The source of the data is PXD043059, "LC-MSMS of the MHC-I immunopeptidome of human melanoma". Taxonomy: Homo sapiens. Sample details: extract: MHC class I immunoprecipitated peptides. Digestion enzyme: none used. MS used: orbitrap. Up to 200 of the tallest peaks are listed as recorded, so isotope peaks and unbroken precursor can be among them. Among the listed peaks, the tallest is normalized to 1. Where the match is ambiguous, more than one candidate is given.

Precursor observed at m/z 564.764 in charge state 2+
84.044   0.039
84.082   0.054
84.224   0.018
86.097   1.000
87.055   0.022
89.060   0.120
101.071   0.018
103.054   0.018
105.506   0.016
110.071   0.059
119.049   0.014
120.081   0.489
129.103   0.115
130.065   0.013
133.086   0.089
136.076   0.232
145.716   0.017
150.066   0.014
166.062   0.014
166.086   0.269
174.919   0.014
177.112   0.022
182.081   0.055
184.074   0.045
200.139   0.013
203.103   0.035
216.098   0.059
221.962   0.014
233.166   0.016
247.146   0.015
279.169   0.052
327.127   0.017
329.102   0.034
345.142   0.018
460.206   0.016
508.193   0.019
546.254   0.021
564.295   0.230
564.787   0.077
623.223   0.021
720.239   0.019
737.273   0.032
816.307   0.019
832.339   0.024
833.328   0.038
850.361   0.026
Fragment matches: y1 +F 166.086, y2 +L 279.169, b2 +NT 216.098, b3 +E 345.142, b4 +Y 508.193, b5 +D 623.223, b6 +N 737.273, b7 +L 850.361, b3-H2O 327.127, b6-NH3 720.239, b7-H2O 832.339, b7-NH3 833.328, a1 87.055, Imm-E-H2O 84.044, Imm-L/I 86.097, Imm-F 120.081, Imm-Y 136.076
Suggested sequence: NTEYDNLLF
Assignment confidence: 99%
Modifications: none
Explained intensity: 66%
Taxon: Homo sapiens
Precursor neutral mass: 1127.513 Da